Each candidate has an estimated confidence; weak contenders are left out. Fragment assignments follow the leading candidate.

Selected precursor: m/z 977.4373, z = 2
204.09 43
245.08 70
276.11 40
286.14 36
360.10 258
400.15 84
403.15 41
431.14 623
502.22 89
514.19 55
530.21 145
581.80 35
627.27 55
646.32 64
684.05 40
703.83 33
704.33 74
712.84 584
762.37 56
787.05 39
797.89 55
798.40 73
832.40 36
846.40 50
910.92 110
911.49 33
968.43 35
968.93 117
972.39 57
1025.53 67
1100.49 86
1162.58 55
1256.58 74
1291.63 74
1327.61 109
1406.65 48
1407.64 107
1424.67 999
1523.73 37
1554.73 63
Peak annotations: 245.08 [b2], 286.14 [internal DAV], 360.10 [b3], 400.15 [y3], 403.15 [a4], 431.14 [b4], 502.22 [a5], 514.19 [y4], 530.21 [b5], 703.83 [y13-H2O²⁺], 704.33 [y13-NH3²⁺], 712.84 [y13²⁺], 762.37 [y14²⁺], 797.89 [y15²⁺], 798.40 [y15²⁺ M+1], 846.40 [b16²⁺], 910.92 [b17²⁺], 968.43 [precursor-H2O²⁺], 968.93 [precursor-NH3²⁺], 972.39 [y8], 1100.49 [y9], 1256.58 [y11], 1327.61 [b13], 1406.65 [y13-H2O], 1407.64 [y13-NH3], 1424.67 [y13], 1523.73 [y14], 1554.73 [b15]
Candidates:
#1 DEDAVPAGVKTEDINHED: 0.99
Modifications: none; Calculated mass: 1952.8599 Da; Share of listed intensity explained: 88%; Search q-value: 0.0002; Precursor neutral mass: 1952.860 Da

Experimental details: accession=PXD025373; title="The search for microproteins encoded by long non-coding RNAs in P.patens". The biological material was derived from Physcomitrium patens. Recorded for this sample: material: gametophore; extract: endogenous peptides. Digestion: none; peptides measured without protease treatment. The instrument was Q Exactive HF, and the fragmentation method was HCD.